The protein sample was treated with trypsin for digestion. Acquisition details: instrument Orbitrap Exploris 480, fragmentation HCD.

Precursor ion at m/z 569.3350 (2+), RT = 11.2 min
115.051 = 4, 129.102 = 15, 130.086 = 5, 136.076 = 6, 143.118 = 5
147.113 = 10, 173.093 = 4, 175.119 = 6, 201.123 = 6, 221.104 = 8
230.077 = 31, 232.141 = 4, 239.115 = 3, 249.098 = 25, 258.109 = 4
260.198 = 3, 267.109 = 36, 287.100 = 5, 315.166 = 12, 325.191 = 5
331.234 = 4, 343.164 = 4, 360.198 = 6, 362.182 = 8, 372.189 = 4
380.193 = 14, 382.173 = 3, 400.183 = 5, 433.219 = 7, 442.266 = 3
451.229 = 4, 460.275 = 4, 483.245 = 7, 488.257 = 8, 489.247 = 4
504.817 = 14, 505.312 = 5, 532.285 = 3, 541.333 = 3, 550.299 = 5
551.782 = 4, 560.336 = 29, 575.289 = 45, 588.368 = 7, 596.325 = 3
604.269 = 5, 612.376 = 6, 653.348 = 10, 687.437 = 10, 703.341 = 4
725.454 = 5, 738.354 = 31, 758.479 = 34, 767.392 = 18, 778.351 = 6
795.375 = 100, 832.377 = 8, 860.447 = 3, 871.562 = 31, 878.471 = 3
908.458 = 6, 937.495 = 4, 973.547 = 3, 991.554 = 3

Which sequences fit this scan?
1. EHIAVKEALK | 0.99

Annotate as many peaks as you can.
{"147.113": "y1", "260.198": "y2", "331.234": "y3", "460.275": "y4", "588.368": "y5", "687.437": "y6", "758.479": "y7", "871.562": "y8", "504.817": "y9^2+", "267.109": "b2", "380.193": "b3", "451.229": "b4", "550.299": "b5", "878.471": "b8", "991.554": "b9", "129.102": "y1-H2O", "130.086": "y1-NH3", "442.266": "y4-H2O", "249.098": "b2-H2O", "362.182": "b3-H2O", "433.219": "b4-H2O", "532.285": "b5-H2O", "973.547": "b9-H2O", "239.115": "a2", "560.336": "precursor-H2O^2+"}
Likely interfering peptide: GGDLGYSQQGR [z=2] - b2 115.051, y1 175.119, b3 230.077, y2 232.141, b4 343.164, y3 360.198, b5 400.183, y4 488.257, y5 575.289, y6 738.354, y7 795.375, y8 908.458